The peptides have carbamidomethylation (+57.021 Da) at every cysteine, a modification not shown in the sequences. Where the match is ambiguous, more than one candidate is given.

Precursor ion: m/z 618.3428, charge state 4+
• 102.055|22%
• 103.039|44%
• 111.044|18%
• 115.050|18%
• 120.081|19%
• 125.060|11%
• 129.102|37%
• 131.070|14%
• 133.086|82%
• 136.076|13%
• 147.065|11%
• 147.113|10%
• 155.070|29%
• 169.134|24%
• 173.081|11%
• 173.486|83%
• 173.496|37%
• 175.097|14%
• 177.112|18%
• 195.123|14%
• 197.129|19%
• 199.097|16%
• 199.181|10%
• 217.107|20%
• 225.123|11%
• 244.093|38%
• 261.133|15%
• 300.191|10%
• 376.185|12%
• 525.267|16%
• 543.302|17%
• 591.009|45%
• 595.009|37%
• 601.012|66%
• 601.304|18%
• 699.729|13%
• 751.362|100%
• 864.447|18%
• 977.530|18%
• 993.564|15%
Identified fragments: 147.113 (y1), 525.267 (y5), 751.362 (y7), 376.185 (y7(2+)), 864.447 (y8), 977.530 (y9), 993.564 (y19(2+)), 115.050 (b2), 244.093 (b3), 129.102 (y1-H2O), 102.055 (imm E), 136.076 (imm Y)
First choice: GGEIQPVSVKVGDKVLLPEYGGTK (prob. 90%)
Calculated mass: 2469.3479 Da; Error: -2.3 ppm; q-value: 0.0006; Protein: 10 kDa heat shock protein, mitochondrial (HSPE1, P61604); Taxon: Homo sapiens; Stretches of unproven order: I4-Q5, P6-V15, P18-E19, Y20-T23

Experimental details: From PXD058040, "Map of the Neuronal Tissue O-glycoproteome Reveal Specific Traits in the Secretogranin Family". Sample from Homo sapiens. Experimental condition: strain: SH-SY5Y; material: conditioned culture medium (secretome); genotype: wild type; medium: serum-free RPMI. The proteins underwent trypsin digestion. Recorded with HCD fragmentation (instrument: Orbitrap Fusion).